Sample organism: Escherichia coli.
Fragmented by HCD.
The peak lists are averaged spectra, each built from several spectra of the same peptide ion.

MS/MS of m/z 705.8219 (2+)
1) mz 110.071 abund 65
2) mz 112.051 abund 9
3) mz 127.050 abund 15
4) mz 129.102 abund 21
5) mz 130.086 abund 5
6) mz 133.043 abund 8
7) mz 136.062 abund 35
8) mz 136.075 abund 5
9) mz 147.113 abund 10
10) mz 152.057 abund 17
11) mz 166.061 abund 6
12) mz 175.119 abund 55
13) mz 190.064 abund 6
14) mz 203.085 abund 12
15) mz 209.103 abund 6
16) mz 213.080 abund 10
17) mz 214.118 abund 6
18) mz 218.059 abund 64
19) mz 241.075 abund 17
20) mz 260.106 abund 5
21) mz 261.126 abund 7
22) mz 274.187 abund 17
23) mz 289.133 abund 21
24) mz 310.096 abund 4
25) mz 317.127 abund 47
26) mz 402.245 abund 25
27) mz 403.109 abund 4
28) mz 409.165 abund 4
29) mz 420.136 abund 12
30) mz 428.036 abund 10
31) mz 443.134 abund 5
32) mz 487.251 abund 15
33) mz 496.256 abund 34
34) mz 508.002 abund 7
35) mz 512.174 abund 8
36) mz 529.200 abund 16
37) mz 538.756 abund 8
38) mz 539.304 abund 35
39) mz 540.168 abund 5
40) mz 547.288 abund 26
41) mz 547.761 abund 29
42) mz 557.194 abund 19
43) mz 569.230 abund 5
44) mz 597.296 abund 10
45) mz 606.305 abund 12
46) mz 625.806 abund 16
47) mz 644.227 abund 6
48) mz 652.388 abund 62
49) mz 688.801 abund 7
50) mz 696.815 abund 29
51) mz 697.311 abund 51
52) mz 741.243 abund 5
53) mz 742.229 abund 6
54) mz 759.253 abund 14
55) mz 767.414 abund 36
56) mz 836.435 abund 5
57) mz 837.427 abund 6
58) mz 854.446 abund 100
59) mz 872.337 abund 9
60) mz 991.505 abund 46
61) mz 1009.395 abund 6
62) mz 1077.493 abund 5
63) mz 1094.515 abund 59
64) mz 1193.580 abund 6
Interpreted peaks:
175.12	y1
274.19	y2
402.25	y3
539.30	y4
652.39	y5
767.41	y6
854.45	y7
991.51	y8
496.26	y8²⁺
1094.52	y9
547.76	y9²⁺
1193.58	y10
597.30	y10²⁺
625.81	y11²⁺
218.06	b2
317.13	b3
420.14	b4
557.19	b5
644.23	b6
759.25	b7
872.34	b8
1009.40	b9
569.23	b10²⁺
836.44	y7-H2O
837.43	y7-NH3
487.25	y8-H2O²⁺
1077.49	y9-NH3
538.76	y9-H2O²⁺
741.24	b7-H2O
133.04	a1
190.06	a2
289.13	a3
529.20	a5
696.82	parent-H2O²⁺
697.31	parent-NH3²⁺
203.09	VC internal
213.08	CH-CO internal
241.08	CH internal
260.11	GVC internal
443.13	CHSD internal
110.07	imm. H
Match: C[Carbamidomethyl]GVCHSDLHQVR, good, 85%; or C[Carbamidomethyl]GVCHSDIHQVR, speculative, 15%
PTMs: carbamidomethylation on C1 | Chemical formula: C56H91N21O18S2 | Theoretical neutral mass: 1409.6292 Da | Share of listed intensity explained: 81% | Bonds covered: 11 of 11 | Order not shown by the fragments: none